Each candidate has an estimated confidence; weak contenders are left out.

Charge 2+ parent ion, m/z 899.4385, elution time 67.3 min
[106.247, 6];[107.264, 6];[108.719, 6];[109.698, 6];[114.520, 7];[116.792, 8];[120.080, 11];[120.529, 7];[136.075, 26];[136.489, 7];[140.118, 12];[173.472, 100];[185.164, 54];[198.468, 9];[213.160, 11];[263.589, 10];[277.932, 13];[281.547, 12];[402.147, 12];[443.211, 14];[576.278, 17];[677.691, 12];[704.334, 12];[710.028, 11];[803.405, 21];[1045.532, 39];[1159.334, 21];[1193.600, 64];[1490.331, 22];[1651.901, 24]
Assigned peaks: 120.080 -> Imm-F; 136.075 -> Imm-Y; 185.164 -> a2; 213.160 -> b2; 443.211 -> b4; 576.278 -> y4; 704.334 -> y5; 803.405 -> y6; 1045.532 -> y8
Possible sequences:
1. LVDDYFELVQHEYK, probability 90%
Mods: none | Formula: C84H120N18O26 | Monoisotopic mass: 1796.8621 Da | Precursor error: +0.2 ppm | Share of listed intensity explained: 35% | Backbone bonds with an ion: 6 of 13 | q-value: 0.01 | Source protein: Tumor necrosis factor alpha-induced protein 3 (TNFAIP3, P21580) | Location: 341-354 | Taxon: Homo sapiens | Observed mass: 1796.862 Da

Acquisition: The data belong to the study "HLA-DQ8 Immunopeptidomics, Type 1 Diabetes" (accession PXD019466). The sample material stems from Homo sapiens. Sample details: material: B lymphoblastoid cells (EBV-transformed), HLA-DQ8 immunopurified peptides; extract: anti-HLA-DQ immunoaffinity, acid elution. Protease treatment was omitted before the peptides were measured. The peptides were measured on Orbitrap Fusion.